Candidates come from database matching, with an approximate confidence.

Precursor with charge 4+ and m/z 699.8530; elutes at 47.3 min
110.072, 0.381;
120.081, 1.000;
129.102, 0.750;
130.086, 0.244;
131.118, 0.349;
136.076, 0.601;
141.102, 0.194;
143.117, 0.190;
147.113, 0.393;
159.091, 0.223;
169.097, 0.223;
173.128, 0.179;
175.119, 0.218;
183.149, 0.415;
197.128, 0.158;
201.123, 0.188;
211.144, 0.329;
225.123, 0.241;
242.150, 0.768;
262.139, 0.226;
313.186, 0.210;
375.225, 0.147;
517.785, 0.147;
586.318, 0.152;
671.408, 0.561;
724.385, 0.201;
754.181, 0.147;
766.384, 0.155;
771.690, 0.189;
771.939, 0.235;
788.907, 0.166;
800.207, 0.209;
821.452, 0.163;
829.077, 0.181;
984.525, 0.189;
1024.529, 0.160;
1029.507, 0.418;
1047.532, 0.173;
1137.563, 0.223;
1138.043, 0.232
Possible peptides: {"LQAPLSEPTLSQHTH(cam)DYPYSLVSR": 0.15, "LQAPLSEPTLSQH(cam)THDYPYSLVSR": 0.15, "LQAPLSEPTLSQHTHD(cam)YPYSLVSR": 0.10}
The site of the modification is ambiguous.
Ions assigned, taking the likeliest candidate: 110.072: imm(H) | 136.076: imm(Y) | 175.119: y1 | 225.123: b2-NH3 | 242.150: b2 | 313.186: b3 | 821.452: y7 | 984.525: y8 | 1029.507: y17 2+

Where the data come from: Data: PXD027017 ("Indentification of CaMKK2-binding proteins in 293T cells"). Species sampled: Homo sapiens. Sample conditions: strain: HEK293T; material: cells; genotype: Flag empty vector; treatment: pull-down control (Flag empty vector); extract: anti-Flag immunoprecipitate. enzyme=trypsin. The instrument in this experiment was Q Exactive; ions were fragmented by HCD.